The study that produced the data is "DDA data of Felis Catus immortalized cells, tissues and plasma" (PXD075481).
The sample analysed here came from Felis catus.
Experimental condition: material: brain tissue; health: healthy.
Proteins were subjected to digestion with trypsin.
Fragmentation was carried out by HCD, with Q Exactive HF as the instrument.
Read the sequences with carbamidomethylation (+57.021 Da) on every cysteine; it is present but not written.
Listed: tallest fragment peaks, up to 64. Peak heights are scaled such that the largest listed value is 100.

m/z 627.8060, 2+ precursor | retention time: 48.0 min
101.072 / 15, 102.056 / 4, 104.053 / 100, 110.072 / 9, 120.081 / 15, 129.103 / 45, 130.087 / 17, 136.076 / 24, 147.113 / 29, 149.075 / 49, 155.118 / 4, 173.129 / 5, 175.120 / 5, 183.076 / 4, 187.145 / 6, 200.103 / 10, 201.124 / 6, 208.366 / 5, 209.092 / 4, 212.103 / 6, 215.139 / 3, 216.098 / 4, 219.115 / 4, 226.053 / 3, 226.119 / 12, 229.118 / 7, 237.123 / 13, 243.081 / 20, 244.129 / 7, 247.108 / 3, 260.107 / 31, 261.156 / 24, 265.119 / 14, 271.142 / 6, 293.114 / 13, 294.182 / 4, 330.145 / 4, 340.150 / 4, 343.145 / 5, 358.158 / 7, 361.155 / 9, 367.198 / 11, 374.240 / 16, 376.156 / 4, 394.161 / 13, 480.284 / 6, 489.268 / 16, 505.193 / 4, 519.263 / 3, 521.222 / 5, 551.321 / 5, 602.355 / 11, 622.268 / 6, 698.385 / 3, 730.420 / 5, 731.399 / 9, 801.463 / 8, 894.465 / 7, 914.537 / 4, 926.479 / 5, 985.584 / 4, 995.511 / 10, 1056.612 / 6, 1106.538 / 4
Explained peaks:
| m/z | ion |
|---|---|
| 147.113 | y1 +K |
| 261.156 | y2 +N |
| 374.240 | y3 +L |
| 489.268 | y4 +D |
| 602.355 | y5 +I |
| 731.399 | y6 +E |
| 894.465 | y7 +Y |
| 995.511 | y8 +T |
| 260.107 | b2 +MQ |
| 361.155 | b3 +T |
| 129.103 | y1-18 |
| 130.087 | y1-17 |
| 244.129 | y2-17 |
| 1106.538 | y9-17 |
| 243.081 | b2-17 |
| 343.145 | b3-18 |
| 201.124 | int(ID-28) |
| 229.118 | int(ID) |
| 237.123 | int(TY-28) |
| 247.108 | int(TY-18) |
| 265.119 | int(TY) |
| 293.114 | int(YE) |
| 394.161 | int(TYE) |
| 521.222 | int(YEID) |
| 101.072 | imm Q |
| 102.056 | imm E |
| 104.053 | imm M |
| 136.076 | imm Y |
Interpretation: MQTYEIDLNK
Confidence: secure, 99%
Competing matches: none in contention
Modified residues: none
Elemental formula: C54H87N13O19S
Precursor error: +1.0 ppm
Explained intensity: 66%
Bond coverage: 8 of 9
From protein: Succinate dehydrogenase [ubiquinone] iron-sulfur subunit, mitochondrial (SDHB, A0ABI7ZAK4)
Organism: Felis catus
Measured neutral mass: 1253.597 Da
Stretches of unproven order: M1-Q2
Probable second peptide in the scan: AQAALAVNISAAR, 2+, precursor 628.36. Ions: y1 175.120, b2 200.103, b3 271.142, y7 730.420, y8 801.463, y10 985.584, y11 1056.612